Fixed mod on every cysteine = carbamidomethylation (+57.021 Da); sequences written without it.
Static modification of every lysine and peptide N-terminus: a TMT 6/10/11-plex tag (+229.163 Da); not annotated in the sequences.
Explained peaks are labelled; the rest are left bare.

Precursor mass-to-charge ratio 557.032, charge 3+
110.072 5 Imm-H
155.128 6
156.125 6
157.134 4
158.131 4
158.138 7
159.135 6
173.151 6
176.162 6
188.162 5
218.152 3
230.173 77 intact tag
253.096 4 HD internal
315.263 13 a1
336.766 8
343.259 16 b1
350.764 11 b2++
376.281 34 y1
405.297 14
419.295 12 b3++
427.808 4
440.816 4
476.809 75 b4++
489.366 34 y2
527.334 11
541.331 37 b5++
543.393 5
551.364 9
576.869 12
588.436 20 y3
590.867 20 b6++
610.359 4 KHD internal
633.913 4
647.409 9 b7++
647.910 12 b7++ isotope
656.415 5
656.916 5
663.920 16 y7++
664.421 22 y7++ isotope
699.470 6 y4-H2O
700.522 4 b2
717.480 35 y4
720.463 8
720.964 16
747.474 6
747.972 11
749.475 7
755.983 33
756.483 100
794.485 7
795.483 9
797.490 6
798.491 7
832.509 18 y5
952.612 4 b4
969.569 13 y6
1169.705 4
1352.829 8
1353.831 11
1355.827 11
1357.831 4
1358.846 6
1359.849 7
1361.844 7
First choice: IKHDEVLK 99%
PTMs: only the fixed ones; Monoisotopic mass: 1668.0543 Da; Intensity explained: 56%; Neutral mass: 1668.074 Da; Order not fixed by the main ion series: none

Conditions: The sample under study is from Desulfitobacterium hafniense DCB-2. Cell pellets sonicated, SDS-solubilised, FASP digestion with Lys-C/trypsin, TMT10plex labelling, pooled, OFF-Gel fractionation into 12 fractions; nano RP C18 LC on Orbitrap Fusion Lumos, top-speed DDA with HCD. Sample details: strain: DCB-2; material: cells; extract: OFF-Gel peptide fraction; fraction: 09. Proteins were proteolysed with trypsin. Fragmentation: HCD; instrument: Orbitrap Fusion Lumos.